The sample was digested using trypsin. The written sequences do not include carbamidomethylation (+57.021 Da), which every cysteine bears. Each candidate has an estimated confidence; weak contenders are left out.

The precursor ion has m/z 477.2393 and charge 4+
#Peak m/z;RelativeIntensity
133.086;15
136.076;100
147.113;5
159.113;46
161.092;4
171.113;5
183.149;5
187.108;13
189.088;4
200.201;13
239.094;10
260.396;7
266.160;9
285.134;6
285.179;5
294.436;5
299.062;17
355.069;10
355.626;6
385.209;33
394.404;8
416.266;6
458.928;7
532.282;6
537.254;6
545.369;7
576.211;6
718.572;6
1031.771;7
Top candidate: LGVDVYSVSTDTHFTHK (strong, 90%)
Modified residues: none
Calculated monoisotopic mass: 1904.9268 Da
Error: +0.7 ppm
Matched intensity: 61%
Backbone bonds with an ion: 4 of 16
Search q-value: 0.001
Order not shown by the fragments: L1-G2, V3-D4, V5-V8, S9-H16
Fragment ions: 136.076 = Y immonium | 147.113 = y1 | 159.113 = int SV-CO | 161.092 = int ST-CO | 171.113 = b2 | 187.108 = int SV | 189.088 = int ST | 266.160 = y2-H2O | 285.134 = int HF | 385.209 = b4 | 537.254 = y9 2+